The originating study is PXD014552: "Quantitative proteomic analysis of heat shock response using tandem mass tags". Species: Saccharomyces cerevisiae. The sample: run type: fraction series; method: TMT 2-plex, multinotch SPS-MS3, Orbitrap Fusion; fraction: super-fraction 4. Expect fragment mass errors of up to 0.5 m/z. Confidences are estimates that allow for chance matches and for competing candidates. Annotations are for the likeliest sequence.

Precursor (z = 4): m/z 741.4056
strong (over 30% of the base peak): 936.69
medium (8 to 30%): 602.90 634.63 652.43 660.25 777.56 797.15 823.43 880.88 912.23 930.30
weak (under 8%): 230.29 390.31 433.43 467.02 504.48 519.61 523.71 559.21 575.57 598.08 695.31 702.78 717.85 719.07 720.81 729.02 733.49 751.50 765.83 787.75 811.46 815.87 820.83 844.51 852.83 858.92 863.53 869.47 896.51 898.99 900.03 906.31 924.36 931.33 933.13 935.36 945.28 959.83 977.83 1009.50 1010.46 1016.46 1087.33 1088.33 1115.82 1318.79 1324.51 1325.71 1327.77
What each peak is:
y2 433.43
y5^2 467.02
y3 504.48
b2 519.61
y6^2 523.71
y4 575.57
b3 634.63
y12^3 652.43
y9^2 660.25
y13^3 695.31
y10^2 717.85
b8^2 765.83
y15^3 777.56
b14^3 797.15
y16^3 815.87
y17^3 858.92
b10^2 880.88
b11^2 924.36
b12^2 959.83
b6 1009.50
b6 13C 1010.46
b13^2 1016.46
Sequence: (+229.16)-C(+57.02)EDVFEYK(+229.16)DDSAIK(+229.16)AAGK(+229.16)
Confidence: firm
Runners-up: none in contention
Mods: a TMT 6/10/11-plex tag on the N-terminus, carbamidomethylation on C1, a TMT 6/10/11-plex tag on K8, a TMT 6/10/11-plex tag on K14 and a TMT 6/10/11-plex tag on K18; Formula: C120[13C]16H216N26[15N]4O40S; Theoretical neutral mass: 2961.5929 Da; Precursor mass error: +0.1 ppm; Source protein: Obg-like ATPase 1 (OLA1, P38219); Location: 352-369; Protein's organism: Saccharomyces cerevisiae; Observed mass: 2961.593 Da